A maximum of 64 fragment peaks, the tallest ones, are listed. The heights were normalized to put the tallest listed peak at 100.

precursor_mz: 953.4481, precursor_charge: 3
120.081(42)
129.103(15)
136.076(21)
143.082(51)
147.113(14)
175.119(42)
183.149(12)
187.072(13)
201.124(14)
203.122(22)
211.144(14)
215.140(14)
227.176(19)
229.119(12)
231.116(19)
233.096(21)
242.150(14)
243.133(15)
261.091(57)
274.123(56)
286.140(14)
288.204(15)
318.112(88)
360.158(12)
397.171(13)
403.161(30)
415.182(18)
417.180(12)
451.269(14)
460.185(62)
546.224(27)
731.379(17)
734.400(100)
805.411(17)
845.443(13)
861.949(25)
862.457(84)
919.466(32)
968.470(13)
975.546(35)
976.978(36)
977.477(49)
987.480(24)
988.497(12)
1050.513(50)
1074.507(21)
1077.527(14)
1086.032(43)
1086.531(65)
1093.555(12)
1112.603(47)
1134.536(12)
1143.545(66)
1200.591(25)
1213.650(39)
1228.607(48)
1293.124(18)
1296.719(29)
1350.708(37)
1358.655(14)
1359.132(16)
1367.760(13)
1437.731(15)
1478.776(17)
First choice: [Carbamyl]-VMEGLDAFDDLMQHTHIQPWYLR
Probability correct: 99%
Chemical formula: C128H188N34O37S2
Error: -3.2 ppm
Intensity explained: 77%
Bond coverage: 21 of 22
Protein: Prostaglandin E synthase 2 (PTGES2, Q9H7Z7)
Taxon: Homo sapiens
Neutral mass: 2857.322 Da
Order not shown by the fragments: P19-W20
Peaks accounted for: 734.40 -> y5, 318.11 -> int. MEG, 862.46 -> y6, 1143.55 -> y18²⁺, 1086.53 -> y17²⁺ isotope, 460.19 -> b4, 261.09 -> int. ME, 274.12 -> b2, 143.08 -> b1, 1050.51 -> y16²⁺, 977.48 -> y15²⁺ isotope, 1228.61 -> y20²⁺, 1112.60 -> y8, 1086.03 -> y17²⁺, 175.12 -> y1, 120.08 -> Imm-F, 1213.65 -> y9, 1350.71 -> y10, 976.98 -> y15²⁺, 975.55 -> y7, 919.47 -> y14²⁺, 861.95 -> y13²⁺, 136.08 -> Imm-Y, 233.10 -> int. ME-CO, 415.18 -> int. EGLD, 1293.12 -> y21²⁺, 731.38 -> y11-NH3²⁺, 805.41 -> y12²⁺, 1478.78 -> y11, 288.20 -> y2, 286.14 -> int. GLD, 1077.53 -> y17-NH3²⁺, 201.12 -> int. LD-CO, 242.15 -> int. IQ, 451.27 -> y3, 187.07 -> int. EG, 968.47 -> y15-NH3²⁺, 229.12 -> int. LD, 360.16 -> int. DLM, 1134.54 -> y18-H2O²⁺

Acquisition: In terms of species, the sample is from Homo sapiens. The sample: run type: fraction series; strain: HEK293; material: cells; dose: 250 µg peptide; fraction: 02. The digesting enzyme was trypsin. Dissociation method: HCD.